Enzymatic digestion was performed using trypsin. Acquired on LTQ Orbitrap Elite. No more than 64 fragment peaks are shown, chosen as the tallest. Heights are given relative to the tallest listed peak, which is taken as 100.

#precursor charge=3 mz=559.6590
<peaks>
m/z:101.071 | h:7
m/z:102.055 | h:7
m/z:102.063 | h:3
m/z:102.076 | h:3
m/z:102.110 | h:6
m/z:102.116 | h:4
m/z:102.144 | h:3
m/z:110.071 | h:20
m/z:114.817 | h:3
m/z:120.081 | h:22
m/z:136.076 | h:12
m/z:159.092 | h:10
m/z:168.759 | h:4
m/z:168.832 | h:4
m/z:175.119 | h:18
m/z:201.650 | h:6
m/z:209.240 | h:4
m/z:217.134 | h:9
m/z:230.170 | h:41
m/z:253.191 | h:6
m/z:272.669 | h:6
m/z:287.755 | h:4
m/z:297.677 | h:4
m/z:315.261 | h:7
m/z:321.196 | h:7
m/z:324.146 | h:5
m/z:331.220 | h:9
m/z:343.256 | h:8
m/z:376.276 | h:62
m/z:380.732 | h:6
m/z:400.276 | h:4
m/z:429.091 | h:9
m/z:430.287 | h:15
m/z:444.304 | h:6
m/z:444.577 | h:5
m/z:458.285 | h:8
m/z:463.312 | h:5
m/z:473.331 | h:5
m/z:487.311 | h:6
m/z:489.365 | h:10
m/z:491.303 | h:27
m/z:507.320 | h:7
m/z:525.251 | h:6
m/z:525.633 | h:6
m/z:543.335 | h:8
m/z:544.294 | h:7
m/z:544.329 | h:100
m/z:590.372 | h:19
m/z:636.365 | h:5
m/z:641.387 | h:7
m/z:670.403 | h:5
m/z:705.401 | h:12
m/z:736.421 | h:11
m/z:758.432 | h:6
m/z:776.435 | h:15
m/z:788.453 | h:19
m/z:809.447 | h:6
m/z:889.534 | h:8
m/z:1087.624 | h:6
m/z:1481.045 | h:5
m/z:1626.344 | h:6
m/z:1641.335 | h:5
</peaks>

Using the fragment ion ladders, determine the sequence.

The precursor at m/z 559.6590, charge 3+, has a neutral mass of 1675.955 Da.

y series, reading in from the C-terminus, initial value water plus a proton (19.018):
y1 376.276: +357.258 = K(+229.16)
y2 491.303: +115.027 = D
y3 590.372: +99.069 = V
y4 705.401: +115.029 = D
y5 776.435: +71.034 = A
Subtracting the last y ion from MH+: 900.53 = a gap, left open

Beginning at a proton (1.007), read the b ions from the N-terminus:
b1 331.220: +330.213 = T with the terminal +229.16
b2 430.287: +99.067 = V
b3 544.329: +114.042 = N
b4 641.387: +97.058 = P
b5 788.453: +147.066 = F

b 788.453 plus y 776.435 differs from the neutral mass plus two protons by 113.08 = L/I

It matches [+229.1629]-TVNPFLADVDK[+229.1629], which is 1675.955 Da by calculation. Caveat: nothing in these steps tells L from I.

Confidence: confident
Marked peaks:
imm(F) 120.081
cleaved tag 230.170
b1 331.220
y1 376.276
b2 430.287
y2 491.303
b3 544.329
y3 590.372
b4 641.387
y4 705.401
y5-H2O 758.432
y5 776.435
b5 788.453